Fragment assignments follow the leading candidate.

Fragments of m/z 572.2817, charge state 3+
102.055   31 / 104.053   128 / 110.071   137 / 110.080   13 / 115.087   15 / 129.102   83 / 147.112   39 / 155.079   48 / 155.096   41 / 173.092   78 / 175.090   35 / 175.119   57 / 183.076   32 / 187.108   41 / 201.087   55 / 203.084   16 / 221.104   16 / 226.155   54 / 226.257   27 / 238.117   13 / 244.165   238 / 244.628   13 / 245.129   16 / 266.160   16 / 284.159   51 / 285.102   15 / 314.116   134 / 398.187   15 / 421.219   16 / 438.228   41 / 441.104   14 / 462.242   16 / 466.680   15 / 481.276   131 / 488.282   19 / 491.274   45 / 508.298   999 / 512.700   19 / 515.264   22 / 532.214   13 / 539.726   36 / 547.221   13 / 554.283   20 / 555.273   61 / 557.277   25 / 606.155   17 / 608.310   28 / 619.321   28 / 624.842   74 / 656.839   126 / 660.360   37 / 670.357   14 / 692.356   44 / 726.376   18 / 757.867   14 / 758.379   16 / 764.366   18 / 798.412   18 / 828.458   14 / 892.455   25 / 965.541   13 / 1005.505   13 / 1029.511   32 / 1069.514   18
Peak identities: 147.11 [y1]; 244.17 [y2]; 488.28 [y4]; 764.37 [y6]; 892.46 [y7]; 1029.51 [y8]; 515.26 [y8^2]; 608.31 [y9^2]; 656.84 [y10^2]; 692.36 [y11^2]; 757.87 [y12^2]; 201.09 [b2]; 129.10 [y1-18]; 226.16 [y2-18]; 828.46 [y7-64]; 624.84 [y10-64^2]; 660.36 [y11-64^2]; 183.08 [b2-18]; 314.12 [b3-18]; 102.06 [a1]; 173.09 [a2]; 421.22 [internal PK[+58.0055]H]; 104.05 [M immonium]; 110.07 [H immonium]
Sequence: EAMAPK[+58.0055]HKEM[+15.9949]PFPK (75%) / none of these (25%)
Neutral mass: 1713.823 Da

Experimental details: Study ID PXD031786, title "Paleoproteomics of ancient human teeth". The sample is from Homo sapiens. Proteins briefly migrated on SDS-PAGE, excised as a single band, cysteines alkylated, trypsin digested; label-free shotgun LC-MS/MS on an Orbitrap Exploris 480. Recorded for this sample: material: ancient tooth. The digesting enzyme was trypsin. Mass spectrometer: Orbitrap Exploris 480.